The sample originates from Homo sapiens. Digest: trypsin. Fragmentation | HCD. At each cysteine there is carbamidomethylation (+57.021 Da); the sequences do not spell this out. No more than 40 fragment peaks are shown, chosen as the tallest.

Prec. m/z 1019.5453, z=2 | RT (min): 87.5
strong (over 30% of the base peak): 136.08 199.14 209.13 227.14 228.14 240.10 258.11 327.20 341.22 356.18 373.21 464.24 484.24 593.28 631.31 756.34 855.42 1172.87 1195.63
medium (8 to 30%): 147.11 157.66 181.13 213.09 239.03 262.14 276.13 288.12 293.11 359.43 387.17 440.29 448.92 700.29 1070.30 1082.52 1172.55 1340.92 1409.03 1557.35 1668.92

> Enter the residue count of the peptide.
17 residues long.

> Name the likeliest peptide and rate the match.
#1 (+42.01)-LAEQFVLLNLVYETTDK - 99%

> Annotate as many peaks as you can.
[(147.11, "y1"), (262.14, "y2"), (464.24, "y4"), (593.28, "y5"), (756.34, "y6"), (855.42, "y7"), (1082.52, "y9"), (1195.63, "y10"), (227.14, "b2"), (356.18, "b3"), (484.24, "b4"), (631.31, "b5"), (209.13, "b2-H2O"), (199.14, "a2"), (228.14, "int(LN)"), (240.10, "int(EQ-H2O)"), (258.11, "int(EQ)"), (276.13, "int(QF)"), (293.11, "int(YE)"), (327.20, "int(NLV)"), (341.22, "int(LLN)"), (136.08, "imm Y")]

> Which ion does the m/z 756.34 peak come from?
The m/z 756.34 peak is y6, meaning the last 6 residues (YETTDK), charge 1+.

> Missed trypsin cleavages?
None present.

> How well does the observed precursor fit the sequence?
From the calculated m/z, 1019.5408, an error of +4.4 ppm follows.